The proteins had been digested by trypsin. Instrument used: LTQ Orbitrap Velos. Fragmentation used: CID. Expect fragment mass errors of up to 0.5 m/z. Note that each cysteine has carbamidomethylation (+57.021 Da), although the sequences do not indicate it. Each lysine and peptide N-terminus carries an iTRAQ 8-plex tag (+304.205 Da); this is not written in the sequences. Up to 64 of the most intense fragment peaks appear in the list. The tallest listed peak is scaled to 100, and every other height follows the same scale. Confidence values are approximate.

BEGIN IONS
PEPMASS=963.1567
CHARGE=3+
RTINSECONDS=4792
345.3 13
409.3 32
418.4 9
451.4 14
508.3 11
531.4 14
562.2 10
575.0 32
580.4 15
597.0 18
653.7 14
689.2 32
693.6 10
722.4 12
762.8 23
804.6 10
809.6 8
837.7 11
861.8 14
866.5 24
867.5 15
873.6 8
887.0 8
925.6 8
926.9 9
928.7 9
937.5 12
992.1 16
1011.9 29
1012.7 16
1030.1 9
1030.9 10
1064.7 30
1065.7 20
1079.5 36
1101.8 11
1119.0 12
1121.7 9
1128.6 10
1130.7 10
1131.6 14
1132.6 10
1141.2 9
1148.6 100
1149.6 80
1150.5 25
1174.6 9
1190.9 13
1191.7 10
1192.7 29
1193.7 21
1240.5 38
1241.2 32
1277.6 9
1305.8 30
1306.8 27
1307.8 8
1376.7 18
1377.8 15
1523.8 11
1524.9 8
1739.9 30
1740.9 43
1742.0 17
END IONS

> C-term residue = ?
It is arginine (R).

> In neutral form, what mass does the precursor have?
The expression (m/z − 1.00728) × 3 evaluates to 2886.448 Da.

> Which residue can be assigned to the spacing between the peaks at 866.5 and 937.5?
The gap comes to 71.0. The residue that fits is alanine (A), residue mass 71.0.

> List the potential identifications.
LISGEFIGALAM[+15.9949]SEPNAGSDVVSM[+15.9949]R, 0.99

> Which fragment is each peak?
409.3 -> y3 | 418.4 -> b1 | 508.3 -> y4 | 531.4 -> b2 | 575.0 -> y11²⁺ | 689.2 -> b11²⁺ | 722.4 -> y6 | 762.8 -> b12²⁺ | 804.6 -> b5 | 809.6 -> y7 | 866.5 -> y8 | 867.5 -> y8 isotope | 937.5 -> y9 | 1011.9 -> b17²⁺ | 1064.7 -> b7 | 1065.7 -> b7 isotope | 1121.7 -> b8 | 1131.6 -> y11-NH3 | 1132.6 -> y11-NH3 isotope | 1141.2 -> b20²⁺ | 1148.6 -> y11 | 1149.6 -> y11 isotope | 1190.9 -> b21²⁺ | 1192.7 -> b9 | 1193.7 -> b9 isotope | 1240.5 -> b22²⁺ | 1277.6 -> y12 | 1305.8 -> b10 | 1306.8 -> b10 isotope | 1376.7 -> b11 | 1377.8 -> b11 isotope | 1523.8 -> b12 | 1524.9 -> b12 isotope | 1739.9 -> b14

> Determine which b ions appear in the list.
b1, b2, b5, b7, b8, b9, b10, b11, b12, b14, b17, b20, b21 and b22.

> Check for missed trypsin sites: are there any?
Count: 0.

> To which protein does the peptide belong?
Isovaleryl-CoA dehydrogenase, mitochondrial (Ivd, P12007, Rattus norvegicus), residues 154 to 178.

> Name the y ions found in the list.
y3, y4, y6, y7, y8, y9, y11 and y12.